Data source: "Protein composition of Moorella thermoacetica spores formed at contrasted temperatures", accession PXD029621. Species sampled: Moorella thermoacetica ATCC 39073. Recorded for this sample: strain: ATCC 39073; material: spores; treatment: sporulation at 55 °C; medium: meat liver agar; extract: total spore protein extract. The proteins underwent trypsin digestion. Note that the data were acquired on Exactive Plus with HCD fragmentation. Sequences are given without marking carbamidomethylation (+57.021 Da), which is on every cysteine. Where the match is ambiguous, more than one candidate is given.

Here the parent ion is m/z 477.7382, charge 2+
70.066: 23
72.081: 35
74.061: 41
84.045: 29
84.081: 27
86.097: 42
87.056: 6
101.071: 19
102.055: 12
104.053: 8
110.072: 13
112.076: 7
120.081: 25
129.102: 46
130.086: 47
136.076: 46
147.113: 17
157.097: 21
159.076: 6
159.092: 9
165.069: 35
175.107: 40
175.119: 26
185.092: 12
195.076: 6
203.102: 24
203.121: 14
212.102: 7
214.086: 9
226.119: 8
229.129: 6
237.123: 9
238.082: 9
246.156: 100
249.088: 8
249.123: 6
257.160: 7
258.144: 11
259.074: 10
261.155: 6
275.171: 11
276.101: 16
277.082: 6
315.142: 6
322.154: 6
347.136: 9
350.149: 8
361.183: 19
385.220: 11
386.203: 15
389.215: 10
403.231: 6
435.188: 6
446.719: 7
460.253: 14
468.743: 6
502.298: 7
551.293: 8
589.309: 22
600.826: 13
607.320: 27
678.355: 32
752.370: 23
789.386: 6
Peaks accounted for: 147.113 = y1, 275.171 = y2, 403.231 = y3, 589.309 = y4, 752.370 = y5, 203.102 = b2, 129.102 = y1-H2O, 130.086 = y1-NH3, 257.160 = y2-H2O, 258.144 = y2-NH3, 385.220 = y3-H2O, 386.203 = y3-NH3, 185.092 = b2-H2O, 74.061 = a1, 175.107 = a2, 84.045 = immonium Q-NH3, 84.081 = immonium K-NH3, 101.071 = immonium Q, 136.076 = immonium Y, 159.092 = immonium W
Best hit: TTYWQQK
Assignment confidence: very strong
Elemental formula: C44H63N11O13; Calculated mass: 953.4607 Da; Share of listed intensity explained: 41%; Backbone bonds with an ion: 5 of 6; Observed mass: 953.462 Da